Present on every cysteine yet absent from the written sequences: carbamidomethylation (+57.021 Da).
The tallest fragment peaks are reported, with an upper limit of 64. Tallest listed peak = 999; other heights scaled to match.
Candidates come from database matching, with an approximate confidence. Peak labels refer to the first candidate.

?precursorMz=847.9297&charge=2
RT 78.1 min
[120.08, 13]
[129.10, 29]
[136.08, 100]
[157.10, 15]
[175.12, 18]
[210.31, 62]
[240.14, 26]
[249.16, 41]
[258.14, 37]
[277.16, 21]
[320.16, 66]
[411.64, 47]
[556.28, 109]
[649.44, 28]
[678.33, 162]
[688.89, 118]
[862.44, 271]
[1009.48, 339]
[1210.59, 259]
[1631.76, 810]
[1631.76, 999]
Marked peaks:
1009.48 y9
862.44 y8
678.33 y6
258.14 b3
129.10 a2
240.14 b3-H2O
157.10 b2
Best hit: VGTLDSLM(ox)ALSDELSK (confidence 0.90)
Molecular formula: C71H123N17O28S; Theoretical neutral mass: 1693.8444 Da; Cleavages seen: 5 of 15; From protein: V-type proton ATPase subunit C (CHLRE_06g250250v5, A8HYU2); Measured neutral mass: 1693.845 Da

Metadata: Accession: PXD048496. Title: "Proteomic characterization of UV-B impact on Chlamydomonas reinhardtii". Species: Chlamydomonas reinhardtii. Sample conditions: material: cells, membrane-enriched pellet; treatment: control (UV-B blocked); time: 16 h; medium: High Salt Medium. The protein sample was treated with trypsin for digestion. The peptides were measured on Q Exactive HF.